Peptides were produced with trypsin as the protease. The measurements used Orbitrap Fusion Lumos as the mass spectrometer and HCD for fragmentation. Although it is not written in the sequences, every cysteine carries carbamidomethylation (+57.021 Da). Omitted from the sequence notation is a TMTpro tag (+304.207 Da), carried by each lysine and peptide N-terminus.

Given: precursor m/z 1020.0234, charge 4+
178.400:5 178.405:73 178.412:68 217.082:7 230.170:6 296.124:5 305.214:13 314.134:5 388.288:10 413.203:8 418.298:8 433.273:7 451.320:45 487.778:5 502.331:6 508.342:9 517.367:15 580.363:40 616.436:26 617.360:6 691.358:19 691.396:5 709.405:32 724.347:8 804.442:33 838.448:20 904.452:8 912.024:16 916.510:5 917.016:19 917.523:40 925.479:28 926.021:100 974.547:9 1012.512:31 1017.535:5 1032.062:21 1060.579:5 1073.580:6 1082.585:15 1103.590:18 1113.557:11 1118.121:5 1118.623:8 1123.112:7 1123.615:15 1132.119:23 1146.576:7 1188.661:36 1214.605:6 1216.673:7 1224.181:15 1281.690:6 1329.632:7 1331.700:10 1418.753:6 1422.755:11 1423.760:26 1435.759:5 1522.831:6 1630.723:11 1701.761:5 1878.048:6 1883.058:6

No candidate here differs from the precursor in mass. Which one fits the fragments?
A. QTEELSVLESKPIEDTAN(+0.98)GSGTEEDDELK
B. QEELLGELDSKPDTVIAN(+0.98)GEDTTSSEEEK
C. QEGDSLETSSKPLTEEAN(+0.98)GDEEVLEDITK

QEELLGELDSKPDTVIAN(+0.98)GEDTTSSEEEK (B). How many b and y ions does each candidate match? 2 for A, 26 for B and 2 for C.

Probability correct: 0.98
Peak annotations:
int. DT: 217.082
int. PDT-18: 296.124
whole tag: 305.214
int. PDT: 314.134
int. PDTV: 413.203
b1: 433.273
y1: 451.320
y2: 580.363
b3: 691.358
y3-18: 691.396
y3: 709.405
b4: 804.442
y4: 838.448
b11-18^2: 917.016
b5: 917.523
y5: 925.479
b11^2: 926.021
b6: 974.547
y6: 1012.512
b13^2: 1032.062
b14-18^2: 1073.580
b14^2: 1082.585
b7: 1103.590
y7: 1113.557
b15-18^2: 1123.112
b15-17^2: 1123.615
b15^2: 1132.119
b16^2: 1188.661
y8: 1214.605
b8: 1216.673
b17^2: 1224.181
b18^2: 1281.690
y9: 1329.632
b9: 1331.700
y12: 1630.723
y13: 1701.761